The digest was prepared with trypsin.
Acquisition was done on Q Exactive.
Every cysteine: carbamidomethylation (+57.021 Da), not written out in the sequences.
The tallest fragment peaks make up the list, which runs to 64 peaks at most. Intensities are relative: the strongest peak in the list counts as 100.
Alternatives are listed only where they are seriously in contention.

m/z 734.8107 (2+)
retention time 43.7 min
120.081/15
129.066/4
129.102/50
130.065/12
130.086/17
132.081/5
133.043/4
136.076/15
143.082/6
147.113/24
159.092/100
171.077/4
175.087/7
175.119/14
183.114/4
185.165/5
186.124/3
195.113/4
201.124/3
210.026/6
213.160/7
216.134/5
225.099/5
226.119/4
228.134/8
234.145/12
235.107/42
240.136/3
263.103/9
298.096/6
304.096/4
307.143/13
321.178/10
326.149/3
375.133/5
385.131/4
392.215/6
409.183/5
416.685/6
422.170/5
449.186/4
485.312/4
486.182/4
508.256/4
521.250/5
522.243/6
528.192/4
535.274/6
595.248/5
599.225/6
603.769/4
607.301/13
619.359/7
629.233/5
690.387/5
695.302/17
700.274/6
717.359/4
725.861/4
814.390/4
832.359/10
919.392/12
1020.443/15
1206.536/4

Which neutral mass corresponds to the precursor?
The value is 1467.607 Da, the product of (m/z − 1.00728) and 2.

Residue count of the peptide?
The peptide has 12 residues.

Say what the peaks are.
147.113,y1
234.145,y2
321.178,y3
392.215,y4
535.274,y5
695.302,y6
832.359,y7
416.685,y7++
919.392,y8
1020.443,y9
1206.536,y10
603.769,y10++
263.103,b2
449.186,b3
129.102,y1-H2O
130.086,y1-NH3
216.134,y2-H2O
595.248,y10-NH3++
235.107,a2
225.099,internal SH
298.096,internal HC
304.096,internal CE[Methyl]
326.149,internal TSH
375.133,internal CE[Methyl]A
385.131,internal SHC
528.192,internal SHCE[Methyl]
120.081,immonium F
133.043,immonium C(cam)
159.092,immonium W

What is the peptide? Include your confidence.
DFWTSHCE[Methyl]ASSK
Certainty: high
Runners-up: -